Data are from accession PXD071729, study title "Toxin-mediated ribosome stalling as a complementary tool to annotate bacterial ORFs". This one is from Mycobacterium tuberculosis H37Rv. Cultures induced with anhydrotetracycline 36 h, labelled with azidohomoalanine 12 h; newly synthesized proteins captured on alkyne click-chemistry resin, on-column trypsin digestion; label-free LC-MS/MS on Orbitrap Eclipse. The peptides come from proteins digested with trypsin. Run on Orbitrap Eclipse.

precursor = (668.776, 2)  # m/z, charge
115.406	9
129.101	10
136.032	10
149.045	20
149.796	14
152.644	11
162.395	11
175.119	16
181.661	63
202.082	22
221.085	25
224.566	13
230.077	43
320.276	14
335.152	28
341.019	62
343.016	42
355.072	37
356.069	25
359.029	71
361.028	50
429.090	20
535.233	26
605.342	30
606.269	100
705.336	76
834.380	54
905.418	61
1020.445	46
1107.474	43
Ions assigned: [(175.12, "y1"), (335.15, "y2"), (535.23, "y4"), (606.27, "y5"), (705.34, "y6"), (834.38, "y7"), (905.42, "y8"), (1020.45, "y9"), (1107.47, "y10"), (230.08, "b2"), (202.08, "a2")]
Peptide: NDSDAEVAAEC(cam)R, high
Elemental formula: C50H81N17O24S
Bond coverage: 9 of 11
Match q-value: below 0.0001
Protein match: Probable pyruvate formate lyase activating protein PflA (Formate acetyltransferase activating enzyme) ([pyruvate formate-lyase] activating enzyme) (pflA, P95188)
Taxon: Mycobacterium tuberculosis
Precursor neutral mass: 1335.537 Da
Residues whose order the peaks leave open: N1-D2, A9-E10